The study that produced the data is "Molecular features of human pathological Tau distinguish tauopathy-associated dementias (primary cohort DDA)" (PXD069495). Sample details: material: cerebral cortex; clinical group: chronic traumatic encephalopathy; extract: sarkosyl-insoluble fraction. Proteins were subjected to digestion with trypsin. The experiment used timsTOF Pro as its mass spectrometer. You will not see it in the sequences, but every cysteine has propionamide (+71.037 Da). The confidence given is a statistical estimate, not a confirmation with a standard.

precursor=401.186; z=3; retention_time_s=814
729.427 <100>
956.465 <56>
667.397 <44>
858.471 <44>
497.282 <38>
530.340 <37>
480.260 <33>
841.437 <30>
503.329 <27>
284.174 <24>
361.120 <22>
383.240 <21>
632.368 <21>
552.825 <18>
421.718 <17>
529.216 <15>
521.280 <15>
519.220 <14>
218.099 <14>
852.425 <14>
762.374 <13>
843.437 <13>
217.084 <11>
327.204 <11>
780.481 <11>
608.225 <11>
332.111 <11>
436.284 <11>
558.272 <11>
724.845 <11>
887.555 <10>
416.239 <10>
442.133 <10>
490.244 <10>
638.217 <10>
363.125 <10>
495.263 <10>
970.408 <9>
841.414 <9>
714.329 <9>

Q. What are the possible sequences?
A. CADCGLNVHK
Match probability: 99%
Other candidates: none close

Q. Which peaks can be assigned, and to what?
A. [(956.465, "y8"), (667.397, "y6"), (497.282, "y4"), (480.260, "y4-NH3"), (841.437, "y7"), (284.174, "y2"), (361.120, "b3"), (383.240, "y3"), (519.220, "b9-H2O++"), (218.099, "a2"), (327.204, "LNV internal")]

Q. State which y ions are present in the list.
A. y2, y3, y4, y6, y7 and y8.

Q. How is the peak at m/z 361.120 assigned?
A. The peak at m/z 361.120 is the ion b3, which here means the first 3 residues (CAD), charge 1+.

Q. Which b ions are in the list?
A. b3.

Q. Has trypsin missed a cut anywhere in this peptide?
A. Missed sites: 0.